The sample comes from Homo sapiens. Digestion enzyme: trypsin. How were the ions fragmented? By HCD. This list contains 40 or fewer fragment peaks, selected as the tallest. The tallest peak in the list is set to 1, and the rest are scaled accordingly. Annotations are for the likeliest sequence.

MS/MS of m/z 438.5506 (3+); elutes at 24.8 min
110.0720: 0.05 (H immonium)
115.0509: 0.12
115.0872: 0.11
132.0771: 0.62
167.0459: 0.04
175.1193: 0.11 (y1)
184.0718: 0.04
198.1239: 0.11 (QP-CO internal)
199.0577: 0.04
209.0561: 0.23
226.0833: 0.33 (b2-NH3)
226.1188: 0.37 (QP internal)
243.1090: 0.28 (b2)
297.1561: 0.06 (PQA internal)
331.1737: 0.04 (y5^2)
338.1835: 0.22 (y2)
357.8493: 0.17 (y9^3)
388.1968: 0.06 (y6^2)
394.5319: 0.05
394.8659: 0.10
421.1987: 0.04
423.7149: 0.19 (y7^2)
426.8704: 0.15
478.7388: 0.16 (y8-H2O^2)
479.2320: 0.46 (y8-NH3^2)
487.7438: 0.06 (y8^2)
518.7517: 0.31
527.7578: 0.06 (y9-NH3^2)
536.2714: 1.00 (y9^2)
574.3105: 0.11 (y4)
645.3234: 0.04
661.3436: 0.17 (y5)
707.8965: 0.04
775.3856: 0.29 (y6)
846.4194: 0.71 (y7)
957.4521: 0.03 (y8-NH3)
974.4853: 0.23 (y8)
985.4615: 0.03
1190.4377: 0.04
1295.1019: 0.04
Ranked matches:
- NQPQANSHVYR - very strong, 99%
Elemental formula: C55H84N20O18; Calculated monoisotopic mass: 1312.6272 Da; Intensity explained: 72%; Backbone bonds with an ion: 8 of 10; Measured neutral mass: 1312.630 Da; Residues whose order the peaks leave open: N1-Q2, H8-V9